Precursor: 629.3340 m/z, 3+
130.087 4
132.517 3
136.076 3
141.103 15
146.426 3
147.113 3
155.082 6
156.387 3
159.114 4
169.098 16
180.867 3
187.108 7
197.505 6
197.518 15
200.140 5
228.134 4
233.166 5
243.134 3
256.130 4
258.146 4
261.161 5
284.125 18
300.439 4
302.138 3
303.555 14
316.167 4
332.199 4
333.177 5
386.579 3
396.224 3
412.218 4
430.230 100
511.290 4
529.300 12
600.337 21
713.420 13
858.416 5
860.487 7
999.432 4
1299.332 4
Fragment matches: 147.113 y1 +K; 333.177 y3 +GE; 430.230 y4 +P; 529.300 y5 +V; 600.337 y6 +A; 713.420 y7 +L; 860.487 y8 +F; 187.108 b2 +VS; 858.416 b8; 130.087 y1-NH3; 258.146 y2-H2O; 412.218 y4-H2O; 511.290 y5-H2O; 169.098 b2-H2O; 159.114 a2; 155.082 PG internal; 200.140 NL-CO internal; 228.134 NL internal; 233.166 FL-CO internal; 243.134 LE internal; 256.130 SPA internal; 261.161 FL internal; 284.125 PGE internal; 316.167 PAF internal; 332.199 AFL internal
ID: VSVNLEESPAFLAVPGEK
Est. probability: 90%
Not ruled out: none
Molecular formula: C85H136N20O28
Calculated mass: 1884.9833 Da
Mass error: -1.7 ppm
Explained intensity: 76%
Source protein: Alpha-2-macroglobulin (A2M, F6RI47)
Measured neutral mass: 1884.980 Da

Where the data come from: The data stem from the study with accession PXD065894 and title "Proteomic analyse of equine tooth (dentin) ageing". The sample is from Equus caballus. Proteins were cut into peptides with trypsin. Data acquired on Q Exactive HF.